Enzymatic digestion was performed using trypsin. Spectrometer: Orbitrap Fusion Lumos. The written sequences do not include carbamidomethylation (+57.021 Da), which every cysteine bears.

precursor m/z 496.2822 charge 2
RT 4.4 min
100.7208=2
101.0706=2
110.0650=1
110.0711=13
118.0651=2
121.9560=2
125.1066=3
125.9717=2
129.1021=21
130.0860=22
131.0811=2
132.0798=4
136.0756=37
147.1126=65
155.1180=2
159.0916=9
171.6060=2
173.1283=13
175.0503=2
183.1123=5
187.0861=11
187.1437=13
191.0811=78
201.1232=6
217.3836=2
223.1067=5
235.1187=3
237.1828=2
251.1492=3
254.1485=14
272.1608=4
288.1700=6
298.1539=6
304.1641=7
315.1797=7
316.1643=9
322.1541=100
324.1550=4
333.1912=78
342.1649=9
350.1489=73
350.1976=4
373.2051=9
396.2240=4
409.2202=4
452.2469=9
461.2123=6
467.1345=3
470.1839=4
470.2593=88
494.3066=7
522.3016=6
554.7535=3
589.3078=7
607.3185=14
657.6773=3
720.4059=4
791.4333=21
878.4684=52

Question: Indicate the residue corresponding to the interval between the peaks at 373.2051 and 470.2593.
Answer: Observed difference: 97.0542. Matching residue: proline (P). Residue mass: 97.0528.

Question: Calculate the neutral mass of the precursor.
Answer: With 1.00728 as the proton mass, (m/z − 1.00728) × 2 = 990.550 Da.

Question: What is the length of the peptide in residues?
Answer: Length: 9 residues.

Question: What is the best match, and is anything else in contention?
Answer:
#1 LSALHPPEK 99%

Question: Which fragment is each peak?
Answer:
- 110.0711: Imm-H
- 129.1021: y1-H2O+
- 130.0860: y1-NH3+
- 147.1126: y1+
- 173.1283: a2+
- 183.1123: b2-H2O+
- 201.1232: b2+
- 235.1187: internal HP
- 251.1492: internal LH
- 254.1485: b3-H2O+
- 272.1608: b3+
- 304.1641: y5++
- 324.1550: internal PPE
- 373.2051: y3+
- 396.2240: y7++
- 409.2202: internal SALH
- 452.2469: y4-H2O+
- 461.2123: internal HPPE
- 470.2593: y4+
- 494.3066: a5+
- 522.3016: b5+
- 589.3078: y5-H2O+
- 607.3185: y5+
- 720.4059: y6+
- 791.4333: y7+
- 878.4684: y8+